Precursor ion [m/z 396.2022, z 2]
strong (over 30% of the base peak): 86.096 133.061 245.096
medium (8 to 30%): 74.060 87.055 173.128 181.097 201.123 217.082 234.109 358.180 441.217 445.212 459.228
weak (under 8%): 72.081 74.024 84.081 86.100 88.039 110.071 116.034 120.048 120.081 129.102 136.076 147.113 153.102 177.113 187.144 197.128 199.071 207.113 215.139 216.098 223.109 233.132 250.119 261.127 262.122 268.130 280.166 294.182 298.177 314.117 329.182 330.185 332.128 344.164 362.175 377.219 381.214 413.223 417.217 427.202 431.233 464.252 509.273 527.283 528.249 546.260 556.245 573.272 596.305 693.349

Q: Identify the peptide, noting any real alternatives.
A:
#1 ISPM[Oxidation]LTN [high]

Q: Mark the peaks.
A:
- Imm-T, 74.060
- Imm-L/I, 86.096
- Imm-N, 87.055
- y1-NH3+, 116.034
- y1+, 133.061
- a2+, 173.128
- LT-CO internal, 187.144
- LT-H2O internal, 197.128
- b2+, 201.123
- LT internal, 215.139
- y2-H2O+, 216.098
- y2-NH3+, 217.082
- M[Oxidation]L-CO internal, 233.132
- y2+, 234.109
- PM[Oxidation] internal, 245.096
- M[Oxidation]L internal, 261.127
- b3-H2O+, 280.166
- b3+, 298.177
- SPM[Oxidation]-H2O internal, 314.117
- y3-H2O+, 329.182
- SPM[Oxidation] internal, 332.128
- M[Oxidation]LT-H2O internal, 344.164
- PM[Oxidation]L internal, 358.180
- M[Oxidation]LT internal, 362.175
- b4-CH4SO+, 381.214
- a4+, 417.217
- b4-H2O+, 427.202
- b4+, 445.212
- PM[Oxidation]LT internal, 459.228
- y5-CH4SO+, 527.283
- y5-H2O+, 573.272

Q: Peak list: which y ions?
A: y1 and y2.

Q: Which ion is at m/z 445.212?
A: Ion: b4+. m/z: 445.212. Corresponds to the first 4 residues (ISPM), charge 1+.

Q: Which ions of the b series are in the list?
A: b2, b3 and b4.